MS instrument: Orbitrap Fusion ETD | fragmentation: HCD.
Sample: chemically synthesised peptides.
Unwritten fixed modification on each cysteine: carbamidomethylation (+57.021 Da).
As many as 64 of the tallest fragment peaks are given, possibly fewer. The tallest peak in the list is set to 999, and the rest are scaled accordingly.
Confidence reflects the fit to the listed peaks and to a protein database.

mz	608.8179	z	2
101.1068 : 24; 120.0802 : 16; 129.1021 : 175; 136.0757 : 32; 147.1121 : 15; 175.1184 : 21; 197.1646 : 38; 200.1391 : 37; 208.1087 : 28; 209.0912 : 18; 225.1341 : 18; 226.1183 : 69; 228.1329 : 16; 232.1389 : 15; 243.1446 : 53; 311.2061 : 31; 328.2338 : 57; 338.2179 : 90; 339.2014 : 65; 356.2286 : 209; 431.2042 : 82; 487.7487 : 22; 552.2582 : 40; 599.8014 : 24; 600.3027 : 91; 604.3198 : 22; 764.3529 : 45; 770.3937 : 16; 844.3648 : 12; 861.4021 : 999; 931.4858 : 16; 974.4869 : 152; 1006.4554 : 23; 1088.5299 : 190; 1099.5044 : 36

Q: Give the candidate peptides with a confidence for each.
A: KNIPCSWVGR 99%

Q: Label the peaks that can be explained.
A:
175.1184 y1
232.1389 y2
604.3198 y5
764.3529 y6
861.4021 y7
431.2042 y7++
974.4869 y8
487.7487 y8++
1088.5299 y9
243.1446 b2
356.2286 b3
225.1341 b2-H2O
226.1183 b2-NH3
338.2179 b3-H2O
339.2014 b3-NH3
101.1068 a1
328.2338 a3
600.3027 precursor-NH3++
200.1391 internal NI-CO
228.1329 internal NI

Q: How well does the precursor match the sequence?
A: m/z calculated: 608.8164. Resulting error: +2.5 ppm.

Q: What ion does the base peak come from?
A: m/z 861.4021 is assigned as y7, that is, the last 7 residues (PCSWVGR), charge 1+.

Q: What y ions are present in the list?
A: y1, y2, y5, y6, y7, y8 and y9.